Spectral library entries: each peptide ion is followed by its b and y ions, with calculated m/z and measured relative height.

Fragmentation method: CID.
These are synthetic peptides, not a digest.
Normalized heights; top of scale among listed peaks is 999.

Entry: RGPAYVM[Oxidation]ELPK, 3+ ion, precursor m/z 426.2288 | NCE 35
147.113	50	y1
243.650	10	y4++
244.166	639	y2
273.145	90	b5++
311.183	20	b3
317.167	240	y5++
322.679	559	b6++
357.250	100	y3
366.702	629	y6++
382.220	390	b4
396.197	350	b7++
448.233	170	y7++
460.718	150	b8++
483.752	30	y8++
486.292	270	y4
517.260	869	b9++
545.283	979	b5
560.789	10	y10++
565.787	230	b10++
633.328	999	y5
644.352	130	b6
732.396	230	y6
791.387	10	b7
920.429	50	b8

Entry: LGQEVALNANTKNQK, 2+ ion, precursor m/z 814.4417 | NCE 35
275.171	20	y2
299.171	70	b3
389.214	170	y3
428.214	120	b4
517.309	80	y4
527.282	90	b5
551.304	30	y10++
598.320	140	b6
600.838	80	y11++
618.357	140	y5
620.338	20	b12++
665.360	120	y12++
677.360	60	b13++
711.404	140	b7
729.389	100	y13++
732.400	310	y6
741.389	120	b14++
757.900	190	y14++
803.437	240	y7
825.446	20	b8
896.484	80	b9
917.480	789	y8
1010.527	40	b10
1030.564	639	y9
1101.601	999	y10
1111.574	70	b11
1200.670	270	y11
1239.669	90	b12
1329.712	70	y12
1353.712	70	b13
1481.771	50	b14

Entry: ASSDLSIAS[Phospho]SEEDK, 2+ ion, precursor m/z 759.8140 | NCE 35
246.108	50	b3
262.140	110	y2
361.135	190	b4
391.182	80	y3
474.219	380	b5
479.692	30	y8++
520.225	120	y4
523.208	30	y9++
561.251	200	b6
579.750	90	y10++
607.257	330	y5
637.263	250	y11++
674.336	270	b7
680.779	270	y12++
724.295	160	y13++
745.373	180	b8
774.255	519	y6
845.292	829	y7
912.371	20	b9
958.377	509	y8
999.403	20	b10
1045.409	999	y9
1128.446	40	b11
1158.493	200	y10
1257.488	70	b12
1273.520	100	y11
1360.552	30	y12
1372.515	140	b13

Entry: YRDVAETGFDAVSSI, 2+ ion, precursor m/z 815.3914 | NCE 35
306.166	140	y3
320.172	30	b2
405.234	40	y4
435.199	60	b3
476.271	40	y5
534.267	120	b4
577.759	50	b10++
591.298	130	y6
605.304	230	b5
613.278	230	b11++
662.812	280	b12++
706.328	280	b13++
734.347	470	b6
738.367	40	y7
749.844	240	b14++
795.388	90	y8
835.394	240	b7
892.416	90	b8
896.436	260	y9
1025.479	150	y10
1039.484	300	b9
1096.516	100	y11
1154.511	210	b10
1195.584	20	y12
1225.548	300	b11
1310.611	30	y13
1324.617	999	b12
1411.649	100	b13

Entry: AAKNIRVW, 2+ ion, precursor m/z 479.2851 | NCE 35
143.081	20	b2
205.097	90	y1
271.176	40	b3
304.166	60	y2
327.706	130	b6++
377.240	200	b7++
385.219	130	b4
408.248	999	y6++
443.767	260	y7++
460.267	200	y3
498.303	50	b5
573.351	320	y4
654.405	80	b6
687.394	979	y5
753.473	100	b7
815.489	100	y6

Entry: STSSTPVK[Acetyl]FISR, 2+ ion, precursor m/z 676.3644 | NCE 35
262.151	70	y2
276.119	20	b3
375.235	70	y3
444.769	60	y7++
464.199	90	b5
495.293	20	y8++
522.303	120	y4
582.325	160	y10++
632.848	20	y11++
660.320	20	b7
692.409	70	y5
791.477	10	y6
830.425	30	b8
888.530	999	y7
977.494	20	b9
989.578	90	y8
1076.610	60	y9
1090.578	40	b10
1163.642	50	y10
1177.610	20	b11

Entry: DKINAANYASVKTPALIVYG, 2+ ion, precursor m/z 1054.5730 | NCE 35
357.213	30	b3
471.256	30	b4
524.757	10	b10++
542.293	50	b5
564.339	20	y5
613.330	130	b6
638.338	10	b12++
688.862	10	b13++
691.390	20	y13++
727.373	50	b7
732.429	120	y7
737.388	20	b14++
748.411	20	y14++
772.907	10	b15++
819.448	20	y16++
829.449	180	b16++
833.477	90	y8
876.470	30	y17++
885.991	340	b17++
890.437	200	b8
933.012	40	y18++
935.525	999	b18++
961.572	679	y9
997.060	240	y19++
1017.057	899	b19++
1060.640	20	y10
1147.672	749	y11
1218.709	180	y12
1275.669	230	b12
1376.717	190	b13
1381.773	90	y13
1473.770	20	b14
1495.816	130	y14
1544.807	50	b15
1566.853	90	y15
1637.890	40	y16
1657.891	90	b16
1751.933	50	y17
1770.975	40	b17
1865.017	20	y18

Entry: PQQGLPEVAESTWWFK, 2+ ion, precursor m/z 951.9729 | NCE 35
294.181	10	y2
354.177	110	b3
411.199	30	b4
480.261	70	y3
524.283	170	b5
577.287	10	y9++
621.336	160	b6
641.809	30	y10++
666.340	40	y4
690.335	20	y11++
746.877	10	y12++
750.378	470	b7
767.388	50	y5
775.388	40	y13++
839.417	70	y14++
849.446	70	b8
854.420	90	y6
903.446	60	y15++
920.484	60	b9
983.462	40	y7
1049.526	40	b10
1054.499	130	y8
1136.558	20	b11
1153.568	60	y9
1237.606	40	b12
1282.610	20	y10
1379.663	999	y11
1423.685	30	b13
1492.747	230	y12
1549.769	130	y13
1609.765	30	b14
1677.827	60	y14